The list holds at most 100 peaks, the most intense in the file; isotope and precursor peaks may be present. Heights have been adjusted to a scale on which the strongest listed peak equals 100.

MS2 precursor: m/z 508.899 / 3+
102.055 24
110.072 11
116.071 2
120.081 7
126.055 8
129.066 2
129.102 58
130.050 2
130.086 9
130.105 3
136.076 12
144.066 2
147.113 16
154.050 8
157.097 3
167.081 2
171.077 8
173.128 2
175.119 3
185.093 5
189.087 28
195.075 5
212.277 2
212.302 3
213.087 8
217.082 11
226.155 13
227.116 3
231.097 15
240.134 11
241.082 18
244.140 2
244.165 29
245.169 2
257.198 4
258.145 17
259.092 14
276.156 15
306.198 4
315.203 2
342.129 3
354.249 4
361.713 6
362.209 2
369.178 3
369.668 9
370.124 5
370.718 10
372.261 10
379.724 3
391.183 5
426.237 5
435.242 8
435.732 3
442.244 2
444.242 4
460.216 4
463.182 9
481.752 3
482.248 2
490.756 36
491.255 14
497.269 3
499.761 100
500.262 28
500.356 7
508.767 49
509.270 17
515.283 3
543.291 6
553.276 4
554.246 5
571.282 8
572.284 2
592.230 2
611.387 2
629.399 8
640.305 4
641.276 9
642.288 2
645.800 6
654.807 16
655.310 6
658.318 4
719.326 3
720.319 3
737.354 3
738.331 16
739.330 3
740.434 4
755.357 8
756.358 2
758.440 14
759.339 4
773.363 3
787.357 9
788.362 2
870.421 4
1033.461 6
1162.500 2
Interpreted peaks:
147.113	y1 +K
276.156	y2 +E
391.183	y3 +D
554.246	y4 +Y
641.276	y5 +S
738.331	y6 +P
369.668	y6 2+
654.807	y11 2+
719.326	y12 2+ +E
217.082	b2 +SE
460.216	b4 +SR
658.318	b6 +PT
787.357	b7 +E
129.102	y1-H2O
130.086	y1-NH3
258.145	y2-H2O
720.319	y6-H2O
645.800	y11-H2O 2+
640.305	b6-H2O
189.087	a2
442.244	internal SRPT
463.182	internal PSYD
592.230	internal PSYDE
102.055	imm. E
136.076	imm. Y
130.105	y1-H2O 13C
655.310	y11 2+ 13C
739.330	y6 13C
788.362	b7 13C
Suggested sequence: SESRPTEPSYDEK (confidence 0.99)
Backbone bonds with an ion: 10 of 12
Residues whose order the peaks leave open: S3-R4, P5-T6

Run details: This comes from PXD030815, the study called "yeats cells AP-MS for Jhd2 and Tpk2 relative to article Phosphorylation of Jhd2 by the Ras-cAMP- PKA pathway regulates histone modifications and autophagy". The sample originates from Saccharomyces cerevisiae. Recorded for this sample: material: affinity-purified protein complexes from cell lysate; medium: YPD rich medium; time: grown to OD600 1.0; extract: anti-FLAG or IgG bead affinity purification, on-bead trypsin digest. Enzyme used for proteolysis: trypsin. MS2 spectra: HCD, acquired on Q Exactive HF.